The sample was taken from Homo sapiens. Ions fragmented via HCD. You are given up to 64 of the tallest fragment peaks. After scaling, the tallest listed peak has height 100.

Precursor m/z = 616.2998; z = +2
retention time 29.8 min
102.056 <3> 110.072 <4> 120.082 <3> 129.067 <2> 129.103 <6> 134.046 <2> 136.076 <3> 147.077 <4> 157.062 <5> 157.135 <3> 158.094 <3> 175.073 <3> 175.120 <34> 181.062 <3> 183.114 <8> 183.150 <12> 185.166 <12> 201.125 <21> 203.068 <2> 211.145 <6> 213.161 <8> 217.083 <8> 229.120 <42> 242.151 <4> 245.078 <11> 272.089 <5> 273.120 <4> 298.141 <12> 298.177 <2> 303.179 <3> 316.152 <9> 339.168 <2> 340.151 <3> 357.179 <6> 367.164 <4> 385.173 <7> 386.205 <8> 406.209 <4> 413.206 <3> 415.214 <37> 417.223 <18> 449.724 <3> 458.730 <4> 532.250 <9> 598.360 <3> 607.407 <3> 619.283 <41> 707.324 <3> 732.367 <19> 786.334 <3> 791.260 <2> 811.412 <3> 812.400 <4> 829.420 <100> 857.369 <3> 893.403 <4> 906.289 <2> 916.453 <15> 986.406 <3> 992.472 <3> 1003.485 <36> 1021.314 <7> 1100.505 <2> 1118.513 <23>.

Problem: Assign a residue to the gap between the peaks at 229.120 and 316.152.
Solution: The gap amounts to 87.032; the matching residue is serine (S) at residue mass 87.032.

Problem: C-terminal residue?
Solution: Arginine, symbol R.

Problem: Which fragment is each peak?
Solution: y(1)+ 175.120 | y(2)+ 303.179 | y(3)+ 417.223 | y(4)+ 532.250 | y(5)+ 619.283 | y(6)+ 732.367 | y(7)+ 829.420 | y(7)++ 415.214 | y(8)+ 916.453 | y(8)++ 458.730 | y(9)+ 1003.485 | y(10)+ 1118.513 | b(2)+ 229.120 | b(3)+ 316.152 | y(1)-NH3+ 158.094 | y(7)-H2O+ 811.412 | y(7)-NH3+ 812.400 | y(7)-H2O++ 406.209 | y(8)-H2O++ 449.724 | y(10)-H2O+ 1100.505 | b(3)-H2O+ 298.141 | b(4)-H2O+ 385.173 | a(2)+ 201.125 | int(SS-CO) 147.077 | int(SS-H2O) 157.062 | int(SS) 175.073 | int(PL-CO) 183.150 | int(DS) 203.068 | int(PL) 211.145 | int(SPL) 298.177 | int(PLSD) 413.206

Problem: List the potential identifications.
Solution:
#1 IDSSPLSDNQR	0.99

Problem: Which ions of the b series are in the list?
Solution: b2 and b3.